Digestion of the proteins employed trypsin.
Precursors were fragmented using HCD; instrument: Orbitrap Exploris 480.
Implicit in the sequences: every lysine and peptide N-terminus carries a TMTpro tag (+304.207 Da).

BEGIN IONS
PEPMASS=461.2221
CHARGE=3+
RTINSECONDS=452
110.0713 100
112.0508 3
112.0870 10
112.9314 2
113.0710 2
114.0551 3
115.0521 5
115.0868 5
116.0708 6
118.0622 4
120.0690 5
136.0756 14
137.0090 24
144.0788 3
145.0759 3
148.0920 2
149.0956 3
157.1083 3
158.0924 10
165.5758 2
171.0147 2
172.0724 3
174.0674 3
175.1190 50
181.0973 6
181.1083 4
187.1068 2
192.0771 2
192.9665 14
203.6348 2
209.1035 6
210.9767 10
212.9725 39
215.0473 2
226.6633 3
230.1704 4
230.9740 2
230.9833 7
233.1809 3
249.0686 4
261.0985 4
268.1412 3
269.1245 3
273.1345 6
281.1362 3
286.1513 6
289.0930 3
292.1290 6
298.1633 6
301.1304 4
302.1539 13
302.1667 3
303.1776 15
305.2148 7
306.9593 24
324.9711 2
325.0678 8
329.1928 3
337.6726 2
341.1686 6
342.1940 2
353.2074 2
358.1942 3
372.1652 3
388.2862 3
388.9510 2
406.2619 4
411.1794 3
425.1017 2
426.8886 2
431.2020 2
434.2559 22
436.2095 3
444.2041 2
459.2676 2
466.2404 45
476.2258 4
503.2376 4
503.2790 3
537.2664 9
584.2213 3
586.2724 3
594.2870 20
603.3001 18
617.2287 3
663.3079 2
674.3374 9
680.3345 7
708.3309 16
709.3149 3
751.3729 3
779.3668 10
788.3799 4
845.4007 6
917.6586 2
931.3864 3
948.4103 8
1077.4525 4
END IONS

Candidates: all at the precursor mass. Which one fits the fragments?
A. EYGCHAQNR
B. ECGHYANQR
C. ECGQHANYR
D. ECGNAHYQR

Option D.

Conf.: 0.99
Fragment annotation: 110.0713: immonium H; 175.1190: y1; 466.2404: y3; 434.2559: b1; 594.2870: b3; 603.3001: y4; 708.3309: b4; 303.1776: y2; 136.0756: immonium Y; 302.1539: y4++; 158.0924: y1-NH3; 112.0870: immonium R-NH3; 779.3668: b5; 537.2664: b2; 674.3374: y5; 948.4103: y8; 680.3345: a4; 305.2148: cleaved tag; 292.1290: internal YQ; 209.1035: internal AH; 286.1513: y2-NH3; 845.4007: y7; 273.1345: internal HY-CO; 788.3799: y6; 406.2619: a1; 181.1083: internal AH-CO; 301.1304: internal HY; 172.0724: internal GN; 931.3864: y8-NH3; 157.1083: y1-H2O; 586.2724: y4-NH3; 751.3729: a5; 372.1652: internal AHY; 337.6726: y5++